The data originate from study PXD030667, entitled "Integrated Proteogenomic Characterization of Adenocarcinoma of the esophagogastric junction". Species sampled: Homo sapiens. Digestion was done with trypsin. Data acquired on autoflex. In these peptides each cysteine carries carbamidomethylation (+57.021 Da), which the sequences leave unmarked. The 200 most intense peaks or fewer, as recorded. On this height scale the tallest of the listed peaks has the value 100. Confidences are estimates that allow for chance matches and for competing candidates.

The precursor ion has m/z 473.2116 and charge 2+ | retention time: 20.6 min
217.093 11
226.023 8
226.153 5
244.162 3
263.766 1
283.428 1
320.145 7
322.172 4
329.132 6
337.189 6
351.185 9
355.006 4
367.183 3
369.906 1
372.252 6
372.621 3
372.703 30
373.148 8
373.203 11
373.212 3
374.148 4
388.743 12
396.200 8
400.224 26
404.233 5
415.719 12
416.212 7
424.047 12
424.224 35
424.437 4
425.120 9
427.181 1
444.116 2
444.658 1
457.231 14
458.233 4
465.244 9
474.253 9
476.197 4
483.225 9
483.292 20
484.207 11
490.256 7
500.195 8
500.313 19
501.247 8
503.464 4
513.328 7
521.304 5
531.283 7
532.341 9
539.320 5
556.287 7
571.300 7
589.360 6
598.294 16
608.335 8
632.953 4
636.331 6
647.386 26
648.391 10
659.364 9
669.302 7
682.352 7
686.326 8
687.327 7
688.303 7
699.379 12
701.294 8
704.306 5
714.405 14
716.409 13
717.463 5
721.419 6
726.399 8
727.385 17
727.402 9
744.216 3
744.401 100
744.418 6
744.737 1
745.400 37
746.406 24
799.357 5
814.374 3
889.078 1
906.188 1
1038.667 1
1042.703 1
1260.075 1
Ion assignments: 244.16 y2 +PK; 500.31 y4 +QK; 647.39 y5 +F; 814.37 y6 +S(ph); 226.15 y2-H2O; 483.29 y4-NH3; 716.41 y6-H3PO4; 476.20 b4-H3PO4; 424.22 parent-H3PO4 2+; 648.39 y5 isotope
Peptide call: MS(ph)FQKPK [99%]
Modified residues: phosphorylation on S2
Formula: C39H65N10O13PS
Calculated monoisotopic mass: 944.4191 Da
Cleavages seen: 4 of 6
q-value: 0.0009
Organism: Homo sapiens
Order taken from the database: Q4-K5, P6-K7